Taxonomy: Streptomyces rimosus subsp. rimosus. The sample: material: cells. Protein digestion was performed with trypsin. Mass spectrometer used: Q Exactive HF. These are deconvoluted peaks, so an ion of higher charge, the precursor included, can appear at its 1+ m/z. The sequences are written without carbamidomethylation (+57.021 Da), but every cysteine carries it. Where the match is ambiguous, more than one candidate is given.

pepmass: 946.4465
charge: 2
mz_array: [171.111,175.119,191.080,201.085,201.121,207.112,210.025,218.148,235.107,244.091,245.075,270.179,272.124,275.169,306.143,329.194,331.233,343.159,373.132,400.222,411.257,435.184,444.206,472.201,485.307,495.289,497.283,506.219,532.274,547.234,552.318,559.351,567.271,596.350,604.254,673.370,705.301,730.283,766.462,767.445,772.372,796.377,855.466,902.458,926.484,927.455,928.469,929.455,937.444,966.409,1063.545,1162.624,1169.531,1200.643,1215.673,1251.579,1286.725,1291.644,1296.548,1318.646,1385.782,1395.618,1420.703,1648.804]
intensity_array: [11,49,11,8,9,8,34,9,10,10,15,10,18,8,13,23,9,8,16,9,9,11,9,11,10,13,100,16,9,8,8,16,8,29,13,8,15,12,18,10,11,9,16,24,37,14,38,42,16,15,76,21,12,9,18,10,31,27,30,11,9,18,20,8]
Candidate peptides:
* GADEVEEVHCAVVPAPGR: 90%
Modified residues: only the fixed ones
Explained intensity: 52%
Backbone bonds with an ion: 12 of 17
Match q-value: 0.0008
Species: Streptomyces rimosus
Stretches of unproven order: G1-D3, A11-V12, P14-A15, P16-G17
Assignments: 175.12 is y1, 329.19 is y3, 497.28 is y5, 596.35 is y6, 766.46 is y8, 926.48 is y9, 1063.55 is y10, 532.27 is y10^2+, 1162.62 is y11, 1291.64 is y12, 1420.70 is y13, 1648.80 is y15, 244.09 is b3, 373.13 is b4, 472.20 is b5, 730.28 is b7, 966.41 is b9, 1296.55 is b12, 1395.62 is b13, 444.21 is a5, 937.44 is precursor-H2O^2+, 171.11 is int. AV, 245.08 is int. DE, 270.18 is int. AVV